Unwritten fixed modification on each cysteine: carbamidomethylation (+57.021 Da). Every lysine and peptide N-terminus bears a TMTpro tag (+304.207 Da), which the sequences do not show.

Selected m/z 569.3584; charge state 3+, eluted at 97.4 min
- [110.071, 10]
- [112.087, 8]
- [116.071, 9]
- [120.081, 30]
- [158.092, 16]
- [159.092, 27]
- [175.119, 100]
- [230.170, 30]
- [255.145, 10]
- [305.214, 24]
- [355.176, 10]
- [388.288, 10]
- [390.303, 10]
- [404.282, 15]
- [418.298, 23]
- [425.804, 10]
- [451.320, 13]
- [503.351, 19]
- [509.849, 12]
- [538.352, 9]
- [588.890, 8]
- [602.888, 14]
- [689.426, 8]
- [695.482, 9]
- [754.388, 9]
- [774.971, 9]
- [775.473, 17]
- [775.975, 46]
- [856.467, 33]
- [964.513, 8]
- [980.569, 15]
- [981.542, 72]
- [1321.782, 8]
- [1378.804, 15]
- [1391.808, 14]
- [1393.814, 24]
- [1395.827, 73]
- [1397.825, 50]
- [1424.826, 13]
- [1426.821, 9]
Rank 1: LKPAWVLDR, probability 99%
PTMs: only the fixed ones
Molecular formula: C68[13C]14H134N16[15N]4O18
Precursor error: -0.1 ppm
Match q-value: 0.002
From protein: Glycogen debranching enzyme (AGL, P35573)
Peak assignments:
- [110.071, 10] = none
- [112.087, 8] = immonium R-NH3
- [116.071, 9] = none
- [120.081, 30] = none
- [158.092, 16] = y1-NH3
- [159.092, 27] = immonium W
- [175.119, 100] = y1
- [230.170, 30] = none
- [255.145, 10] = none
- [305.214, 24] = intact tag
- [355.176, 10] = int(PAW)
- [388.288, 10] = none
- [390.303, 10] = a1
- [404.282, 15] = none
- [418.298, 23] = b1
- [425.804, 10] = b2++
- [451.320, 13] = none
- [503.351, 19] = none
- [509.849, 12] = b4++
- [538.352, 9] = none
- [588.890, 8] = none
- [602.888, 14] = b5++
- [689.426, 8] = none
- [695.482, 9] = none
- [754.388, 9] = none
- [774.971, 9] = none
- [775.473, 17] = none
- [775.975, 46] = none
- [856.467, 33] = y7
- [964.513, 8] = none
- [980.569, 15] = none
- [981.542, 72] = none
- [1321.782, 8] = none
- [1378.804, 15] = none
- [1391.808, 14] = none
- [1393.814, 24] = none
- [1395.827, 73] = none
- [1397.825, 50] = none
- [1424.826, 13] = none
- [1426.821, 9] = none

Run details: Species sampled: Homo sapiens. Enzymatic digestion was performed using trypsin. Precursors were fragmented using HCD; instrument: Orbitrap Exploris 480.